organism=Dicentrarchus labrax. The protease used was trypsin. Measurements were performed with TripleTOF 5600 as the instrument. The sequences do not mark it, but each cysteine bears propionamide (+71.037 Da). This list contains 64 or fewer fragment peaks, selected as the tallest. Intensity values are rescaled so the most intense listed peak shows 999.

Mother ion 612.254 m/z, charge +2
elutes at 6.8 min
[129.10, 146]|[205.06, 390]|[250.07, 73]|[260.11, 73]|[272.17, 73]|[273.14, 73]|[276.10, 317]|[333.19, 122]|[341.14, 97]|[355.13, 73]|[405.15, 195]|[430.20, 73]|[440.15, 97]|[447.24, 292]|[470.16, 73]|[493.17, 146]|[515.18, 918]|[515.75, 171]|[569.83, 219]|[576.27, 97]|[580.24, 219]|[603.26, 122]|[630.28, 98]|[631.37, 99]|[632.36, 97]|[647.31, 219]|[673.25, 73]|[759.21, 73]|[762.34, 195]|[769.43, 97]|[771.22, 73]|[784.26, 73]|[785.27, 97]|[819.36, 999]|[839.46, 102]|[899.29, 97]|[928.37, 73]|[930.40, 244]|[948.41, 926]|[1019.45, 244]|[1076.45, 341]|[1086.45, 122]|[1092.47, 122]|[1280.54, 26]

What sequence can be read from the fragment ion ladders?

The precursor ion (m/z 612.254, charge 2+) has a neutral mass of 1222.493 Da.

The y ions, taken from the C-terminus, build up from water plus a proton (19.018):
y2 333.19: +314.17 = a gap, perhaps K + W
y3 447.24: +114.05 = N
y4 576.27: +129.03 = E
y5 647.31: +71.04 = A
y6 762.34: +115.03 = D
y7 819.36: +57.02 = G
y8 948.41: +129.05 = E
y9 1019.45: +71.04 = A
The last y ion falls 204.05 short of MH+, which corresponds to a gap, perhaps G + M(+15.99)

Series: b; read from: N-terminus; start: a proton (1.007):
b2 205.06: +204.05 = a gap, perhaps G + M(+15.99)
b3 276.10: +71.04 = A
b4 405.15: +129.05 = E

From these steps alone: <gap 204.05>AEGDAEN<gap 314.17>.

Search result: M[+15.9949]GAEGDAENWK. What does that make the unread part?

204.05 Da is M[+15.9949]G, whose residues add up to 204.057.
314.17 Da is WK, whose residues add up to 314.174.
Total: 1222.492 Da calculated, 1222.493 Da from the precursor.

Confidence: very strong
Fragment assignments:
b2	205.06
b3	276.10
y2	333.19
b4-CH4SO	341.14
b4	405.15
y3-NH3	430.20
y3	447.24
y4	576.27
y5-NH3	630.28
y5	647.31
y6	762.34
y7	819.36
y8-H2O	930.40
y8	948.41
y9	1019.45
y10	1076.45